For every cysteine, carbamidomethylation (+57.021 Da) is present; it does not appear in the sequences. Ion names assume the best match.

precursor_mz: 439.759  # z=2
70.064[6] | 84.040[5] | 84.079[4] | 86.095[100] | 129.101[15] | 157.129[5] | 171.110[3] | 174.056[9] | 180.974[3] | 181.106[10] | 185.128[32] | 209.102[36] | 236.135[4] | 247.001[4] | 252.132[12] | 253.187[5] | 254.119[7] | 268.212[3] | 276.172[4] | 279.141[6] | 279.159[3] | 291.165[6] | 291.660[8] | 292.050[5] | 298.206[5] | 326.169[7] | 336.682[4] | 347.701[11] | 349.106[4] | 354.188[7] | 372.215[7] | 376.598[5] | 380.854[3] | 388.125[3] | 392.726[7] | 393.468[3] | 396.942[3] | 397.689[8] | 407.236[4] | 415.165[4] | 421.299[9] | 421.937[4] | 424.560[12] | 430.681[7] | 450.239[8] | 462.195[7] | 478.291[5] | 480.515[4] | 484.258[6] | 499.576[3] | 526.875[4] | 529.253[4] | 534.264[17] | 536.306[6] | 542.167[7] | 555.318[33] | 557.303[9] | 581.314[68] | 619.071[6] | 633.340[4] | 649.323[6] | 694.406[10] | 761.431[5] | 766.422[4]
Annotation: 276.172 [y2 +TR], 484.258 [y4 +AH], 581.314 [y5 +P], 291.165 [y5 2+], 694.406 [y6 +I], 347.701 [y6 2+], 185.128 [b2 +LA], 70.064 [imm(P)], 86.095 [imm(L/I)]
Interpretation: LAIPAHTR
Reliability: 0.75

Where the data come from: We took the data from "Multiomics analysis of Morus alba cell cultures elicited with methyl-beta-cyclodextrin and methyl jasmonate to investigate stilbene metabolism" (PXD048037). Origin (species): Morus alba. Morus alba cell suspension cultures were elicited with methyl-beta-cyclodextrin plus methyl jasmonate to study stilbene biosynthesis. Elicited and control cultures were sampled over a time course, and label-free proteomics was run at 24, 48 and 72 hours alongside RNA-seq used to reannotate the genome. Sample conditions: material: suspension culture cells; extract: total protein, phenol extraction, tryptic digest. The digestion used trypsin. Spectra were recorded on 6550 iFunnel Q-TOF LC/MS using CID fragmentation.